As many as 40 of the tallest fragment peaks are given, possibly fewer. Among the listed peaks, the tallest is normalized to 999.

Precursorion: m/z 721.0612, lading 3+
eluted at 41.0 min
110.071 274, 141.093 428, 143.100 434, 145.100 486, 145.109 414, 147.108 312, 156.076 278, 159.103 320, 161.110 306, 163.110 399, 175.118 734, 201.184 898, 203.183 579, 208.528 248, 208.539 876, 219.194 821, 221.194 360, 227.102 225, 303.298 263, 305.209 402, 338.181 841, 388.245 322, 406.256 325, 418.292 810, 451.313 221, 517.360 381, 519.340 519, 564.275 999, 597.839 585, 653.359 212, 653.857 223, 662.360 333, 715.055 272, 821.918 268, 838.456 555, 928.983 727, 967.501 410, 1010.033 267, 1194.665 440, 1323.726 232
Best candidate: [+304.2054]-TLFGDEPTK[+304.2054]PEYR, probability 0.99
Mods: an iTRAQ 8-plex tag on the N-terminus and an iTRAQ 8-plex tag on K9; Precursor mass error: -2.7 ppm; Explained intensity: 41%; Cleavages seen: 7 of 12; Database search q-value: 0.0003; Measured neutral mass: 2160.162 Da; Order not shown by the fragments: F3-D5, P7-K9, P10-E11
Ions assigned:
175.12 → y1
305.21 → cleaved tag
338.18 → y2
406.26 → b1
519.34 → b2
564.28 → y4
597.84 → y7^2+
653.36 → y8-H2O^2+
653.86 → y8-NH3^2+
662.36 → y8^2+
715.06 → precursor-H2O^3+
821.92 → y11^2+
838.46 → b5
967.50 → b6
1194.67 → y7
1323.73 → y8

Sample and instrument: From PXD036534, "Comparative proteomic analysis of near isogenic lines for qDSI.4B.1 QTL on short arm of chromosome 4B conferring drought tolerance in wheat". Species of origin: Triticum aestivum. Flag leaf protein extracted in SDS buffer, chloroform/methanol precipitated, trypsin digested, reduced/alkylated (TCEP/MMTS), iTRAQ 8-plex labelled and pooled; high-pH C18 fractionation into 12 fractions; nanoLC C18 on Q Exactive HF, data-dependent MS/MS. Conditions of this sample: strain: near-isogenic line pair qDSI.4B.1-8; material: flag leaf; time: 7 days after anthesis; fraction: 8. The digesting enzyme was trypsin. Data were collected on Q Exactive HF.